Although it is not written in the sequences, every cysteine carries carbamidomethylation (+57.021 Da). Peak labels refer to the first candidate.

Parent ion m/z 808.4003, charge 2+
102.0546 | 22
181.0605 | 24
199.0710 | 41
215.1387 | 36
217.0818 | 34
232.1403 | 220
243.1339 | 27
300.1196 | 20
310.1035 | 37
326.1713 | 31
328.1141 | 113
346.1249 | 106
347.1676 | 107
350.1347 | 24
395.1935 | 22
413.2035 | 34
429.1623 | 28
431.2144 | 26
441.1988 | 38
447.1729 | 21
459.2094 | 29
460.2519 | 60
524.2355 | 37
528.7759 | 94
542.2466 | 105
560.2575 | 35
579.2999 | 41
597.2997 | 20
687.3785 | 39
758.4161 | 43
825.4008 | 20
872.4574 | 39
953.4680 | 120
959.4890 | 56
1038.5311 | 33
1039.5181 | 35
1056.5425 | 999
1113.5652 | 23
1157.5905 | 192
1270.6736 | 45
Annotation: 232.14 is y2 +GR | 347.17 is y3 +D | 460.25 is y4 +L | 687.38 is y6 +NI | 758.42 is y7 +A | 872.46 is y8 +N | 959.49 is y9 +S | 1056.54 is y10 +P | 528.78 is y10²⁺ | 1157.59 is y11 +T | 579.30 is y11²⁺ | 1270.67 is y12 +L | 217.08 is b2 +ES | 346.12 is b3 +E | 459.21 is b4 +L | 560.26 is b5 +T | 1038.53 is y10-H2O | 1039.52 is y10-NH3 | 199.07 is b2-H2O | 328.11 is b3-H2O | 441.20 is b4-H2O | 542.25 is b5-H2O | 102.05 is a1 | 431.21 is a4 | 215.14 is LT internal | 243.13 is EL internal | 597.30 is PSNANI internal
Proposed sequence: ESELTPSNANILDGR
Estimated probability: 0.99
Other candidates: none in contention
Modified residues: none; Precursor error: +0.7 ppm; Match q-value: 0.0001; Protein: peptidylprolyl isomerase (KIW84_011487, A0A9D5BF26); Neutral mass: 1614.786 Da

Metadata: The sample is from Lathyrus oleraceus. The sample: material: chloroplast membrane fraction; extract: sucrose gradient membrane fraction, in-gel tryptic digest. Cleavage enzyme: trypsin. Mass spectrometer: Orbitrap Eclipse.